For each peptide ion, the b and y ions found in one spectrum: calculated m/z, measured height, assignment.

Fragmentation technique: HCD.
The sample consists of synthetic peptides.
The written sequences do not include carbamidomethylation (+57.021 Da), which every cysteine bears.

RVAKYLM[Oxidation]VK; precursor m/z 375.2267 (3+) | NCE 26
455.309 ... 999 [b4]
506.301 ... 783 [y4]
327.214 ... 769 [b3]
669.364 ... 467 [y5]
309.690 ... 397 [b5^2]
393.217 ... 379 [y3]
335.186 ... 211 [y5^2]
147.113 ... 179 [y1]
256.177 ... 165 [b2]
366.232 ... 143 [b6^2]
246.181 ... 131 [y2]
489.284 ... 82 [b8^2]
618.372 ... 70 [b5]
439.749 ... 69 [b7^2]
399.233 ... 60 [y6^2]
228.158 ... 56 [b4^2]
731.456 ... 25 [b6]
253.654 ... 20 [y4^2]
797.459 ... 17 [y6]
484.286 ... 12 [y8^2]
868.496 ... 8 [y7]
878.492 ... 8 [b7]

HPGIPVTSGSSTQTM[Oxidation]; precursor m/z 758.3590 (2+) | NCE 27
267.101 ... 999 [y2]
1249.617 ... 650 [b13]
166.053 ... 485 [y1]
235.119 ... 307 [b2]
405.224 ... 284 [b4]
1121.559 ... 281 [b12]
933.479 ... 199 [b10]
1350.665 ... 185 [b14]
675.836 ... 183 [b14^2]
1111.494 ... 158 [y11]
601.346 ... 152 [b6]
1020.511 ... 147 [b11]
496.207 ... 106 [y4]
395.159 ... 106 [y3]
702.393 ... 99 [b7]
915.372 ... 74 [y9]
814.325 ... 66 [y8]
789.425 ... 64 [b8]

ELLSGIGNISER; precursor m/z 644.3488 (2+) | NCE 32
932.480 ... 999 [y9]
675.342 ... 989 [y6]
243.134 ... 799 [b2]
845.448 ... 578 [y8]
1045.564 ... 341 [y10]
391.194 ... 203 [y3]
788.426 ... 186 [y7]
175.119 ... 122 [y1]
618.321 ... 115 [y5]
356.218 ... 89 [b3]
504.278 ... 84 [y4]
500.271 ... 58 [b5]
304.162 ... 36 [y2]
443.250 ... 21 [b4]
466.743 ... 20 [y9^2]
523.285 ... 19 [y10^2]
394.717 ... 18 [y7^2]
613.356 ... 12 [b6]
423.227 ... 11 [y8^2]
1158.648 ... 4 [y11]
784.420 ... 2 [b8]

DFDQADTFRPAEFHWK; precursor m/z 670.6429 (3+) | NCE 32
874.413 ... 999 [y14^2]
752.870 ... 742 [y12^2]
333.192 ... 695 [y2]
263.103 ... 639 [b2]
817.399 ... 471 [y6]
816.900 ... 436 [y13^2]
717.352 ... 410 [y11^2]
659.838 ... 382 [y10^2]
378.130 ... 230 [b3]
470.251 ... 159 [y3]
617.319 ... 147 [y4]
914.452 ... 146 [y7]
609.314 ... 130 [y9^2]
147.113 ... 81 [y1]
535.780 ... 55 [y8^2]
506.188 ... 39 [b4]
577.225 ... 32 [b5]
457.730 ... 30 [y7^2]
746.362 ... 27 [y5]
1433.696 ... 18 [y11]
1070.553 ... 16 [y8]
1504.733 ... 13 [y12]
1096.469 ... 12 [b9]
1217.621 ... 12 [y9]
947.947 ... 7 [y15^2]
1318.669 ... 6 [y10]
309.163 ... 6 [y4^2]